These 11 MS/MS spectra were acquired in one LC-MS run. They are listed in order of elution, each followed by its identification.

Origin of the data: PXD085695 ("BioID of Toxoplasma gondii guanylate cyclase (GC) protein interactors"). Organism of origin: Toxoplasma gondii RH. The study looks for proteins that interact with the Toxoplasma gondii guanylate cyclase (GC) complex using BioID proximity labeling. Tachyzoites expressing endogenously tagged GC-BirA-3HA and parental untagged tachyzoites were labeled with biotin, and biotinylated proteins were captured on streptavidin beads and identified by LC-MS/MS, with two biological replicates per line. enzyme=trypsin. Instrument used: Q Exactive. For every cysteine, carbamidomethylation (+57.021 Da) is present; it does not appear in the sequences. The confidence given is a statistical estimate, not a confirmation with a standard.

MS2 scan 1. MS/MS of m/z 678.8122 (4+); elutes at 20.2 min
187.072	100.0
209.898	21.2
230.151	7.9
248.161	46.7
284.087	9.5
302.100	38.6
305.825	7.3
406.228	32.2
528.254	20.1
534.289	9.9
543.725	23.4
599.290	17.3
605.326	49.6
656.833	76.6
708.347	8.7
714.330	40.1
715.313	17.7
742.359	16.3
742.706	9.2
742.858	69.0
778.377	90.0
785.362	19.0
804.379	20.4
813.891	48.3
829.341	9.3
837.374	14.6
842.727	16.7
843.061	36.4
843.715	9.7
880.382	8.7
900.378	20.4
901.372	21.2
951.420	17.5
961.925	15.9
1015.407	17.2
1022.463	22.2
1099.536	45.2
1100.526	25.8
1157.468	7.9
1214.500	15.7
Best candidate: DADGEERQNAAAGDGRPGPQDAQGTTK - 99%
Formula: C106H170N38O46; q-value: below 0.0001; Observed mass: 2711.220 Da; Stretches of unproven order: D1-A2, G4-E5, E6-Q8, G13-D14, G15-R16, P17-D21, G24-T25, T26-K27
Peaks accounted for:
187.072	100.0 (b2)
209.898	21.2 (none)
230.151	7.9 (y2-H2O)
248.161	46.7 (y2)
284.087	9.5 (b3-H2O)
302.100	38.6 (b3)
305.825	7.3 (none)
406.228	32.2 (y4)
528.254	20.1 (int(ERQN))
534.289	9.9 (y5)
543.725	23.4 (b10²⁺)
599.290	17.3 (none)
605.326	49.6 (y6)
656.833	76.6 (y13²⁺)
708.347	8.7 (none)
714.330	40.1 (none)
715.313	17.7 (none)
742.359	16.3 (y22³⁺)
742.706	9.2 (none)
742.858	69.0 (y15²⁺)
778.377	90.0 (y16²⁺)
785.362	19.0 (none)
804.379	20.4 (y24³⁺)
813.891	48.3 (y17²⁺)
829.341	9.3 (none)
837.374	14.6 (none)
842.727	16.7 (y25³⁺)
843.061	36.4 (y25³⁺ M+1)
843.715	9.7 (none)
880.382	8.7 (none)
900.378	20.4 (none)
901.372	21.2 (b8)
951.420	17.5 (none)
961.925	15.9 (none)
1015.407	17.2 (b9)
1022.463	22.2 (none)
1099.536	45.2 (y11)
1100.526	25.8 (none)
1157.468	7.9 (b11)
1214.500	15.7 (none)

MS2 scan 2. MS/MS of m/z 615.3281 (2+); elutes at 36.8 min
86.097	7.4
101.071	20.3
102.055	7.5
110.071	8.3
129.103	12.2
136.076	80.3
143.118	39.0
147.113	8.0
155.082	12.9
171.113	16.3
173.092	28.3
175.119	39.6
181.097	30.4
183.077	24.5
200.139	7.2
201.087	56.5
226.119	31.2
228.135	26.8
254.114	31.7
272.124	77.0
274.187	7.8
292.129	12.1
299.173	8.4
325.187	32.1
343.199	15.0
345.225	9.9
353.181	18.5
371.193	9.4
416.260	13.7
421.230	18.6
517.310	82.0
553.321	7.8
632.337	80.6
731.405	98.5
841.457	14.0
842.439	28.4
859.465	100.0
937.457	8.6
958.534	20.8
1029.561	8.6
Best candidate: EAAVQVDTAAVR - 99%
Formula: C51H88N16O19; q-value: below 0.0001; Observed mass: 1228.642 Da; Stretches of unproven order: E1-A2
Peaks accounted for:
86.097	7.4 (none)
101.071	20.3 (imm Q)
102.055	7.5 (a1)
110.071	8.3 (none)
129.103	12.2 (none)
136.076	80.3 (none)
143.118	39.0 (int(AV-CO))
147.113	8.0 (none)
155.082	12.9 (none)
171.113	16.3 (int(AV))
173.092	28.3 (a2)
175.119	39.6 (y1)
181.097	30.4 (none)
183.077	24.5 (b2-H2O)
200.139	7.2 (int(VQ-CO))
201.087	56.5 (b2)
226.119	31.2 (none)
228.135	26.8 (int(VQ))
254.114	31.7 (b3-H2O)
272.124	77.0 (b3)
274.187	7.8 (y2)
292.129	12.1 (none)
299.173	8.4 (int(AVQ))
325.187	32.1 (none)
343.199	15.0 (a4)
345.225	9.9 (y3)
353.181	18.5 (b4-H2O)
371.193	9.4 (b4)
416.260	13.7 (y4)
421.230	18.6 (y8-H2O²⁺)
517.310	82.0 (y5)
553.321	7.8 (none)
632.337	80.6 (y6)
731.405	98.5 (y7)
841.457	14.0 (y8-H2O)
842.439	28.4 (y8-NH3)
859.465	100.0 (y8)
937.457	8.6 (none)
958.534	20.8 (y9)
1029.561	8.6 (y10)

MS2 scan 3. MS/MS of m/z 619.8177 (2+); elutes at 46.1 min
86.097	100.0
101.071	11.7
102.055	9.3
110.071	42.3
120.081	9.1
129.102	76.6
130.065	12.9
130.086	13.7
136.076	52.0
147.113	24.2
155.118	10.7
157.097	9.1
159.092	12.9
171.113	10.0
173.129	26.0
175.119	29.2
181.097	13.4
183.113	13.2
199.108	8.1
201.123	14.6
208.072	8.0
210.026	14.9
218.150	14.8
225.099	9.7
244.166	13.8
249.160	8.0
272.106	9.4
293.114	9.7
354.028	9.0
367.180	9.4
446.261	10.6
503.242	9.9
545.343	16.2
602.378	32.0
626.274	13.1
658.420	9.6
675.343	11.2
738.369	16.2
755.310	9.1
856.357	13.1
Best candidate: LSSGGVYELDAK - 90%
Formula: C54H87N13O20; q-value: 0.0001; Observed mass: 1237.621 Da; Stretches of unproven order: L1-S2, S3-V6, Y7-E8, L9-D10
Peaks accounted for:
86.097	100.0 (imm L/I)
101.071	11.7 (none)
102.055	9.3 (imm E)
110.071	42.3 (none)
120.081	9.1 (none)
129.102	76.6 (y1-H2O)
130.065	12.9 (none)
130.086	13.7 (y1-NH3)
136.076	52.0 (imm Y)
147.113	24.2 (y1)
155.118	10.7 (none)
157.097	9.1 (none)
159.092	12.9 (none)
171.113	10.0 (none)
173.129	26.0 (a2)
175.119	29.2 (none)
181.097	13.4 (none)
183.113	13.2 (b2-H2O)
199.108	8.1 (none)
201.123	14.6 (b2)
208.072	8.0 (none)
210.026	14.9 (none)
218.150	14.8 (y2)
225.099	9.7 (none)
244.166	13.8 (none)
249.160	8.0 (none)
272.106	9.4 (none)
293.114	9.7 (none)
354.028	9.0 (none)
367.180	9.4 (none)
446.261	10.6 (y4)
503.242	9.9 (none)
545.343	16.2 (none)
602.378	32.0 (none)
626.274	13.1 (none)
658.420	9.6 (none)
675.343	11.2 (none)
738.369	16.2 (y6)
755.310	9.1 (none)
856.357	13.1 (none)

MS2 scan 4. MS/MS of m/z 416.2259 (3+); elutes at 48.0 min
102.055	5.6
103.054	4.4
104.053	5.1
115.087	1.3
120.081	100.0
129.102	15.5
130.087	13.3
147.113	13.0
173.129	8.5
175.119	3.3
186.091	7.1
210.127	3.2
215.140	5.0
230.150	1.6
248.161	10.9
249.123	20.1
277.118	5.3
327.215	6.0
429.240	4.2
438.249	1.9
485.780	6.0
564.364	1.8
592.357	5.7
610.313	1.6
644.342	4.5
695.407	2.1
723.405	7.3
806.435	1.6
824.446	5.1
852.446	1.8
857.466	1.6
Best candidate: FELGRPPAMTK - 99%
Formula: C56H91N15O15S; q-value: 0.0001; Observed mass: 1245.656 Da; Stretches of unproven order: F1-E2, G4-R5, P6-M9
Peaks accounted for:
102.055	5.6 (imm E)
103.054	4.4 (none)
104.053	5.1 (imm M)
115.087	1.3 (none)
120.081	100.0 (imm F)
129.102	15.5 (y1-H2O)
130.087	13.3 (y1-NH3)
147.113	13.0 (y1)
173.129	8.5 (none)
175.119	3.3 (none)
186.091	7.1 (none)
210.127	3.2 (none)
215.140	5.0 (none)
230.150	1.6 (y2-H2O)
248.161	10.9 (y2)
249.123	20.1 (a2)
277.118	5.3 (b2)
327.215	6.0 (int(LGR))
429.240	4.2 (y8²⁺)
438.249	1.9 (none)
485.780	6.0 (y9²⁺)
564.364	1.8 (none)
592.357	5.7 (none)
610.313	1.6 (none)
644.342	4.5 (y6)
695.407	2.1 (none)
723.405	7.3 (none)
806.435	1.6 (none)
824.446	5.1 (none)
852.446	1.8 (none)
857.466	1.6 (y8)

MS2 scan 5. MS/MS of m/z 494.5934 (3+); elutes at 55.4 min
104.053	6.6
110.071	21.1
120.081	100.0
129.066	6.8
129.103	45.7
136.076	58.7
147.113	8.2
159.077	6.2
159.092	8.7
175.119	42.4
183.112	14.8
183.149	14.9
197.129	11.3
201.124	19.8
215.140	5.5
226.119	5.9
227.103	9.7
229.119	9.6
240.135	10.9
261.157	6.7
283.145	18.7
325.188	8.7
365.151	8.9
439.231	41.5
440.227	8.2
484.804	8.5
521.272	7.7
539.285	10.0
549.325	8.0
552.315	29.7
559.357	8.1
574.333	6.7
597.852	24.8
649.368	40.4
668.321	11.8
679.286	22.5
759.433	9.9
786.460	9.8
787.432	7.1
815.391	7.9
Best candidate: EVEKAEFPLTYR - 90%
Formula: C68H104N16O21; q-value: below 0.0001; Observed mass: 1480.758 Da; Stretches of unproven order: E1-V2, E3-F7, T10-Y11
Peaks accounted for:
104.053	6.6 (none)
110.071	21.1 (none)
120.081	100.0 (imm F)
129.066	6.8 (none)
129.103	45.7 (none)
136.076	58.7 (imm Y)
147.113	8.2 (none)
159.077	6.2 (none)
159.092	8.7 (none)
175.119	42.4 (y1)
183.112	14.8 (none)
183.149	14.9 (none)
197.129	11.3 (int(LT-H2O))
201.124	19.8 (a2)
215.140	5.5 (int(LT))
226.119	5.9 (none)
227.103	9.7 (none)
229.119	9.6 (b2)
240.135	10.9 (none)
261.157	6.7 (none)
283.145	18.7 (none)
325.188	8.7 (y5²⁺)
365.151	8.9 (none)
439.231	41.5 (y3)
440.227	8.2 (none)
484.804	8.5 (none)
521.272	7.7 (none)
539.285	10.0 (b5-H2O)
549.325	8.0 (none)
552.315	29.7 (y4)
559.357	8.1 (none)
574.333	6.7 (none)
597.852	24.8 (none)
649.368	40.4 (y5)
668.321	11.8 (b6-H2O)
679.286	22.5 (none)
759.433	9.9 (none)
786.460	9.8 (none)
787.432	7.1 (none)
815.391	7.9 (b7-H2O)

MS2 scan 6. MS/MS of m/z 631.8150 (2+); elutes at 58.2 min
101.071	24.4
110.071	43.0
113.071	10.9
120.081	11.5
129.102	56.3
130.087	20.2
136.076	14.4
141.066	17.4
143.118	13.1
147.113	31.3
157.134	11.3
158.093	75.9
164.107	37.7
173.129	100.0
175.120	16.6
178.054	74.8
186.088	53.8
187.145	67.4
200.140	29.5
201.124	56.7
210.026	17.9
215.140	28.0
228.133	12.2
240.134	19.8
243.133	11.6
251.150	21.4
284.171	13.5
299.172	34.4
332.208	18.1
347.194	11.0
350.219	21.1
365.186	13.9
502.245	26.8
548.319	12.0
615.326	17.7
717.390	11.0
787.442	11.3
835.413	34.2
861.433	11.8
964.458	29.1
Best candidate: NALEGYLHSMK - 99%
Formula: C55H87N15O17S; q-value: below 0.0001; Observed mass: 1261.615 Da; Stretches of unproven order: N1-A2, G5-Y6, S9-M10
Peaks accounted for:
101.071	24.4 (none)
110.071	43.0 (imm H)
113.071	10.9 (none)
120.081	11.5 (none)
129.102	56.3 (y1-H2O)
130.087	20.2 (y1-NH3)
136.076	14.4 (imm Y)
141.066	17.4 (none)
143.118	13.1 (none)
147.113	31.3 (y1)
157.134	11.3 (none)
158.093	75.9 (a2)
164.107	37.7 (none)
173.129	100.0 (none)
175.120	16.6 (none)
178.054	74.8 (none)
186.088	53.8 (b2)
187.145	67.4 (none)
200.140	29.5 (none)
201.124	56.7 (none)
210.026	17.9 (none)
215.140	28.0 (none)
228.133	12.2 (none)
240.134	19.8 (none)
243.133	11.6 (none)
251.150	21.4 (none)
284.171	13.5 (none)
299.172	34.4 (b3)
332.208	18.1 (none)
347.194	11.0 (none)
350.219	21.1 (none)
365.186	13.9 (y3)
502.245	26.8 (y4)
548.319	12.0 (none)
615.326	17.7 (y5)
717.390	11.0 (none)
787.442	11.3 (none)
835.413	34.2 (y7)
861.433	11.8 (none)
964.458	29.1 (y8)

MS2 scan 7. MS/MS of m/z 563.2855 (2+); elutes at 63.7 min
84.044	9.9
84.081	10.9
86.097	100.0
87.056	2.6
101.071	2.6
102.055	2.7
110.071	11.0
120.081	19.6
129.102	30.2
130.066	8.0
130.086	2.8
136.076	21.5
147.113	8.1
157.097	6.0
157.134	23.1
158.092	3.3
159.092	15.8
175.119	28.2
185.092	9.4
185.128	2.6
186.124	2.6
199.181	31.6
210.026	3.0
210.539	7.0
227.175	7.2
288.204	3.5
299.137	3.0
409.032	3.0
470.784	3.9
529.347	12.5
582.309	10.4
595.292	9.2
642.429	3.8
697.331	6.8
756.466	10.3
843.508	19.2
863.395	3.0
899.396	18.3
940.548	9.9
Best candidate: LLSDDMYIR - 99%
Formula: C49H80N12O16S; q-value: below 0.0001; Observed mass: 1124.556 Da; Stretches of unproven order: S3-D4, M6-Y7
Peaks accounted for:
84.044	9.9 (none)
84.081	10.9 (none)
86.097	100.0 (imm L/I)
87.056	2.6 (none)
101.071	2.6 (none)
102.055	2.7 (none)
110.071	11.0 (none)
120.081	19.6 (none)
129.102	30.2 (none)
130.066	8.0 (none)
130.086	2.8 (none)
136.076	21.5 (imm Y)
147.113	8.1 (none)
157.097	6.0 (none)
157.134	23.1 (none)
158.092	3.3 (y1-NH3)
159.092	15.8 (none)
175.119	28.2 (y1)
185.092	9.4 (none)
185.128	2.6 (none)
186.124	2.6 (none)
199.181	31.6 (a2)
210.026	3.0 (none)
210.539	7.0 (none)
227.175	7.2 (b2)
288.204	3.5 (y2)
299.137	3.0 (none)
409.032	3.0 (none)
470.784	3.9 (none)
529.347	12.5 (none)
582.309	10.4 (y4)
595.292	9.2 (none)
642.429	3.8 (none)
697.331	6.8 (y5)
756.466	10.3 (none)
843.508	19.2 (none)
863.395	3.0 (none)
899.396	18.3 (y7)
940.548	9.9 (none)

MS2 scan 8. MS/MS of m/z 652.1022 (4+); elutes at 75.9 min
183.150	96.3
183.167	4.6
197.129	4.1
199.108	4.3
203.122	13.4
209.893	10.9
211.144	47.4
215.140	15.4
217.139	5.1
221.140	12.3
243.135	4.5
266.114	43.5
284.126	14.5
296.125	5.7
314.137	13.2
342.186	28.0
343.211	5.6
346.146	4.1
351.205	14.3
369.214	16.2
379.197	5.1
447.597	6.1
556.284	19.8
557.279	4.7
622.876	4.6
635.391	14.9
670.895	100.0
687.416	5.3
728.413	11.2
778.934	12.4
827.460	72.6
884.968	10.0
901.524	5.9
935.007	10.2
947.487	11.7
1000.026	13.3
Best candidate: EGPLPIMVDPTDPVSRPVAYKPAR - 90%
Formula: C117H189N31O34S; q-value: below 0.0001; Observed mass: 2604.380 Da; Stretches of unproven order: E1-P3, L4-I6, M7-V8, P13-R16, P17-K21, P22-R24
Peaks accounted for:
183.150	96.3 (int(PL-CO))
183.167	4.6 (none)
197.129	4.1 (int(PV))
199.108	4.3 (int(PT))
203.122	13.4 (none)
209.893	10.9 (none)
211.144	47.4 (int(PL))
215.140	15.4 (none)
217.139	5.1 (none)
221.140	12.3 (none)
243.135	4.5 (none)
266.114	43.5 (b3-H2O)
284.126	14.5 (b3)
296.125	5.7 (int(DPT-H2O))
314.137	13.2 (int(DPT))
342.186	28.0 (int(PIM))
343.211	5.6 (y3)
346.146	4.1 (int(MVD))
351.205	14.3 (none)
369.214	16.2 (none)
379.197	5.1 (b4-H2O)
447.597	6.1 (y12³⁺)
556.284	19.8 (int(PIMVD))
557.279	4.7 (none)
622.876	4.6 (none)
635.391	14.9 (none)
670.895	100.0 (y12²⁺)
687.416	5.3 (none)
728.413	11.2 (y13²⁺)
778.934	12.4 (y14²⁺)
827.460	72.6 (y15²⁺)
884.968	10.0 (y16²⁺)
901.524	5.9 (y8)
935.007	10.2 (none)
947.487	11.7 (none)
1000.026	13.3 (y18²⁺)

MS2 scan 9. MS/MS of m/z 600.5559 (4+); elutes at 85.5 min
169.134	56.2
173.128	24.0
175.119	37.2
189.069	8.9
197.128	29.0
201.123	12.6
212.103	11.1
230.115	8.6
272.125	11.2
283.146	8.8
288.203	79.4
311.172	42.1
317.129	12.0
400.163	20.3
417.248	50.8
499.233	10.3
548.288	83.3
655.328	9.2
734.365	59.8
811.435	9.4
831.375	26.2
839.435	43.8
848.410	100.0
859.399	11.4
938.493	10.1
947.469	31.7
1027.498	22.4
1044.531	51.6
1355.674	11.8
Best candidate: GMQTVEGRPGASLAPVNWMEIR - 99%
Formula: C103H167N31O31S2; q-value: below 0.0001; Observed mass: 2398.194 Da; Stretches of unproven order: G1-M2, T4-R8, P9-A14
Peaks accounted for:
169.134	56.2 (int(PV-CO))
173.128	24.0 (int(TV-CO))
175.119	37.2 (y1)
189.069	8.9 (b2)
197.128	29.0 (int(PV))
201.123	12.6 (int(TV))
212.103	11.1 (int(QT-H2O))
230.115	8.6 (int(QT))
272.125	11.2 (none)
283.146	8.8 (none)
288.203	79.4 (y2)
311.172	42.1 (int(PVN))
317.129	12.0 (b3)
400.163	20.3 (b4-H2O)
417.248	50.8 (y3)
499.233	10.3 (b5-H2O)
548.288	83.3 (y4)
655.328	9.2 (none)
734.365	59.8 (y5)
811.435	9.4 (none)
831.375	26.2 (y6-NH3)
839.435	43.8 (none)
848.410	100.0 (y6)
859.399	11.4 (b8)
938.493	10.1 (none)
947.469	31.7 (y7)
1027.498	22.4 (y8-NH3)
1044.531	51.6 (y8)
1355.674	11.8 (b14)

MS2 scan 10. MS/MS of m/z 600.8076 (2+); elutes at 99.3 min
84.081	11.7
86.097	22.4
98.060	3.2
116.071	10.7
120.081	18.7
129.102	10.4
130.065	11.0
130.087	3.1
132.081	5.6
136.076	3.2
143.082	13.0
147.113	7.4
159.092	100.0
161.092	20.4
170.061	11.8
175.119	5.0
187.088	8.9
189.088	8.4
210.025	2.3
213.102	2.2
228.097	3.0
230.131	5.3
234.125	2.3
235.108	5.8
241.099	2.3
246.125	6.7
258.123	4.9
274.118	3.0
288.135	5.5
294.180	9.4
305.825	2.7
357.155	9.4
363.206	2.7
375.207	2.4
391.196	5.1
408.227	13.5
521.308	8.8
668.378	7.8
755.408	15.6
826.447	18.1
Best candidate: TSWASFLNFK - 99%
Formula: C58H81N13O15; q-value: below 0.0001; Observed mass: 1199.601 Da; Stretches of unproven order: T1-S2
Peaks accounted for:
84.081	11.7 (imm K-NH3)
86.097	22.4 (imm L/I)
98.060	3.2 (none)
116.071	10.7 (none)
120.081	18.7 (imm F)
129.102	10.4 (y1-H2O)
130.065	11.0 (none)
130.087	3.1 (y1-NH3)
132.081	5.6 (none)
136.076	3.2 (none)
143.082	13.0 (none)
147.113	7.4 (y1)
159.092	100.0 (imm W)
161.092	20.4 (a2)
170.061	11.8 (none)
175.119	5.0 (none)
187.088	8.9 (none)
189.088	8.4 (b2)
210.025	2.3 (none)
213.102	2.2 (none)
228.097	3.0 (none)
230.131	5.3 (int(WA-CO))
234.125	2.3 (none)
235.108	5.8 (int(SF))
241.099	2.3 (none)
246.125	6.7 (int(SW-CO))
258.123	4.9 (int(WA))
274.118	3.0 (int(SW))
288.135	5.5 (none)
294.180	9.4 (y2)
305.825	2.7 (none)
357.155	9.4 (b3-H2O)
363.206	2.7 (none)
375.207	2.4 (none)
391.196	5.1 (y3-NH3)
408.227	13.5 (y3)
521.308	8.8 (y4)
668.378	7.8 (y5)
755.408	15.6 (y6)
826.447	18.1 (y7)

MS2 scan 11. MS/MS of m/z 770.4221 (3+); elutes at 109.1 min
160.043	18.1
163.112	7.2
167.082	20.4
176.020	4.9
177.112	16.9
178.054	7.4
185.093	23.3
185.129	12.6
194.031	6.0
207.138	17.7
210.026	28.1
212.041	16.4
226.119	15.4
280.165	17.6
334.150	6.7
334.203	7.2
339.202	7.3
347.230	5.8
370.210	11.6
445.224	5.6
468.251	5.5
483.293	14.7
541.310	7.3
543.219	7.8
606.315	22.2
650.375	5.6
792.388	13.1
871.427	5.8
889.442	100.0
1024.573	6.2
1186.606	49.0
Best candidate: IAANILAQTAGVPSIPWSGDSLK - 90%
Formula: C104H169N27O32; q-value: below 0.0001; Observed mass: 2308.244 Da; Stretches of unproven order: I1-A2, A3-N4, L6-G11, P13-I15, S18-D20, S21-K23
Peaks accounted for:
160.043	18.1 (none)
163.112	7.2 (none)
167.082	20.4 (int(PS-H2O))
176.020	4.9 (none)
177.112	16.9 (none)
178.054	7.4 (none)
185.093	23.3 (int(PS))
185.129	12.6 (b2)
194.031	6.0 (none)
207.138	17.7 (none)
210.026	28.1 (none)
212.041	16.4 (none)
226.119	15.4 (none)
280.165	17.6 (none)
334.150	6.7 (none)
334.203	7.2 (none)
339.202	7.3 (none)
347.230	5.8 (y3)
370.210	11.6 (b4)
445.224	5.6 (y8²⁺)
468.251	5.5 (none)
483.293	14.7 (b5)
541.310	7.3 (none)
543.219	7.8 (int(PWSGD))
606.315	22.2 (y6)
650.375	5.6 (none)
792.388	13.1 (y7)
871.427	5.8 (y8-H2O)
889.442	100.0 (y8)
1024.573	6.2 (b11)
1186.606	49.0 (y11)